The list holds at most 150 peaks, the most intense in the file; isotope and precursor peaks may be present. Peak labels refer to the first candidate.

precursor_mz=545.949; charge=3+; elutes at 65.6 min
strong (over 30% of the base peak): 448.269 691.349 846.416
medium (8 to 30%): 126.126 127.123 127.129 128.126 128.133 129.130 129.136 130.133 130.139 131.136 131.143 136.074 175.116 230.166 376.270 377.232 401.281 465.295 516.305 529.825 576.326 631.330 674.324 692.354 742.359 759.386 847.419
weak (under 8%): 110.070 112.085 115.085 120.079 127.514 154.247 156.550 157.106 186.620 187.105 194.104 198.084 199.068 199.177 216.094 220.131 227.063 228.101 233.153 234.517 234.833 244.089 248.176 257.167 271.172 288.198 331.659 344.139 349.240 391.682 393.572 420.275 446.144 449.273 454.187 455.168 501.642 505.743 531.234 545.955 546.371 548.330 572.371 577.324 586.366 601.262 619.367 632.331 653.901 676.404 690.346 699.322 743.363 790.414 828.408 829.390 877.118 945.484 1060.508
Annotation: 175.116 -> y1, 288.198 -> y2, 401.281 -> y3, 516.305 -> y4, 631.330 -> y5, 759.386 -> y6, 846.416 -> y7, 945.484 -> y8, 1060.508 -> y9, 377.232 -> b1, 448.269 -> b2, 576.326 -> b3, 691.349 -> b4, 790.414 -> b5, 157.106 -> y1-H2O, 271.172 -> y2-NH3, 742.359 -> y6-NH3, 828.408 -> y7-H2O, 829.390 -> y7-NH3, 674.324 -> b4-NH3, 349.240 -> a1, 420.275 -> a2, 548.330 -> a3, 187.105 -> internal VS, 198.084 -> internal SQ-H2O, 216.094 -> internal SQ, 244.089 -> internal QD, 344.139 -> internal DDL, 446.144 -> internal SQDD, 112.085 -> imm(R-NH3), 120.079 -> imm(F), 230.166 -> cleaved tag, 126.126 -> tag reporter, 127.123 -> tag reporter, 127.129 -> tag reporter, 128.126 -> tag reporter, 128.133 -> tag reporter, 129.130 -> tag reporter, 129.136 -> tag reporter, 130.133 -> tag reporter, 130.139 -> tag reporter, 131.136 -> tag reporter, 131.143 -> tag reporter, 449.273 -> b2 isotope, 577.324 -> b3 isotope, 632.331 -> y5 isotope, 692.354 -> b4 isotope, 743.363 -> y6-NH3 isotope, 847.419 -> y7 isotope
Peptide: [+229.1629]-FAQDVSQDDLIR
Est. probability: 99%
Modified residues: a TMT 6/10/11-plex tag on the N-terminus
Monoisotopic mass: 1634.8467 Da
Taxon: Mus musculus
Precursor neutral mass: 1634.825 Da
Order not shown by the fragments: none

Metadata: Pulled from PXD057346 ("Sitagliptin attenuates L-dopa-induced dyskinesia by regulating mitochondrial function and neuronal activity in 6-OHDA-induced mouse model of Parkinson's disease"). The biological source of the sample is Mus musculus. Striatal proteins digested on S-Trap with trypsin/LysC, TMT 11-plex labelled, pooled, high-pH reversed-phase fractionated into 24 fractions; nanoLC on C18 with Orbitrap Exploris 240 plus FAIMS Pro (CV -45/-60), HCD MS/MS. Digestion: trypsin. Instrument: Orbitrap Exploris 240, HCD.